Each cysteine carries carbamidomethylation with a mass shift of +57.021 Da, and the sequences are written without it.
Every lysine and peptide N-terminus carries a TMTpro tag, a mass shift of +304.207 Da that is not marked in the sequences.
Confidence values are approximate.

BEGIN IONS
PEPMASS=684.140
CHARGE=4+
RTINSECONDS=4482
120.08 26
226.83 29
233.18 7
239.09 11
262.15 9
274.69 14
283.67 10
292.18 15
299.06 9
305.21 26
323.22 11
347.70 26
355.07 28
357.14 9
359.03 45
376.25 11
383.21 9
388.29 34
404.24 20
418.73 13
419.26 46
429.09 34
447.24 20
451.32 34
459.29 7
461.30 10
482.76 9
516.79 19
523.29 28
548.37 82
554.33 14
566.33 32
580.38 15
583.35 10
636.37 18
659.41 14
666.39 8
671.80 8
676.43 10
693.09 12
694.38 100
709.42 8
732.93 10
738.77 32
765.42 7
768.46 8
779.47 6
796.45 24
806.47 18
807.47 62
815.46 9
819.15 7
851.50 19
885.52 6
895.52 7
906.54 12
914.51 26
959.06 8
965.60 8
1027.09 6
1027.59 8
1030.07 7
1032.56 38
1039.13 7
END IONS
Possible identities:
1) NFQLVSEFKPSGDQPK: 0.99
Mods: only the fixed ones | Explained intensity: 53% | Backbone bonds with an ion: 11 of 15 | Protein: UvrABC system protein B (uvrB, Q6MKS1) | Protein positions: 62-77 | Neutral mass: 2732.531 Da | Order taken from the database: S6-E7, P10-D13
Fragment ions:
mz,ion
451.32,y1
548.37,y2
274.69,y2^2
676.43,y3
1032.56,y7
516.79,y7^2
732.93,y8^2
806.47,y9^2
914.51,y11^2
419.26,b1
566.33,b2
694.38,b3
807.47,b4
906.54,b5
851.50,b9^2
659.41,y3-NH3
666.39,a3
779.47,a4
357.14,int PSGD
580.38,int FK
709.42,int EFK
796.45,int SEFK
120.08,immonium F
305.21,intact tag

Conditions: The specimen is from Bdellovibrio bacteriovorus HD100. Peptides were generated by digestion with trypsin. The instrument in this experiment was Orbitrap Fusion Lumos.